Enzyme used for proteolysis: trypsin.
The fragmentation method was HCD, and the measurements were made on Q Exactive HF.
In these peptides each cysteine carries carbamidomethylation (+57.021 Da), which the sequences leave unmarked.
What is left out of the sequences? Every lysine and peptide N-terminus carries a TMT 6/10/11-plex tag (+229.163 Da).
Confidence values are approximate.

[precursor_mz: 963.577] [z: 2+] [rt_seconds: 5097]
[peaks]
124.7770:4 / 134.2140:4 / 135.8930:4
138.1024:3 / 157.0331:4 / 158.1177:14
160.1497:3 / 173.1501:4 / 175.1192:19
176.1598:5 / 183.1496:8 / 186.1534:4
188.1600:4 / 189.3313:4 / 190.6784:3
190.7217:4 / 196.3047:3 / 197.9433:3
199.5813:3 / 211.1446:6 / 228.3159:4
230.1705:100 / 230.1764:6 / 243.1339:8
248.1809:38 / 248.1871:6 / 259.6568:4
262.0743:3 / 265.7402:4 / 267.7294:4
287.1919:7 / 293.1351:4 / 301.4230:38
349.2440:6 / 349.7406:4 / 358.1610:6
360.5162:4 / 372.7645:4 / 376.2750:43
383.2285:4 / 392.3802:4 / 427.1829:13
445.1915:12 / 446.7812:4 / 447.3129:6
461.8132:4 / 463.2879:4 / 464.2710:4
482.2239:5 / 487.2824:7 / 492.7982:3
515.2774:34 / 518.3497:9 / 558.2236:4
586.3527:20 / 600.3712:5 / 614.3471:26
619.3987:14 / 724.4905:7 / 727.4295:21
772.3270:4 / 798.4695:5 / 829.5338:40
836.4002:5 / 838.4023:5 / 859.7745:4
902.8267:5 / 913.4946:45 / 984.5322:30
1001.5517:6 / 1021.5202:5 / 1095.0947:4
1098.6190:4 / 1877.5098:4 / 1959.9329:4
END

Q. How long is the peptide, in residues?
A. 15 residues long.

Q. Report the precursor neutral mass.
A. M = (m/z − 1.00728) × 2 = 1925.139 Da.

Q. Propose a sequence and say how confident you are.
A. GNNVLADAIPITAAK
Probability correct: 0.99
Next best: n/a

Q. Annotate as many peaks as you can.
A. tag ion = 230.1705, b1 = 287.1919, y1 = 376.2750, b2-H2O = 383.2285, y2 = 447.3129, a3 = 487.2824, b3 = 515.2774, y3 = 518.3497, a4 = 586.3527, b4 = 614.3471, y4 = 619.3987, b5 = 727.4295, b6 = 798.4695, y6 = 829.5338, b7 = 913.4946, b8 = 984.5322

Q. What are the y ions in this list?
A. y1, y2, y3, y4 and y6.

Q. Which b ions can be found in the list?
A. b1, b3, b4, b5, b6, b7 and b8.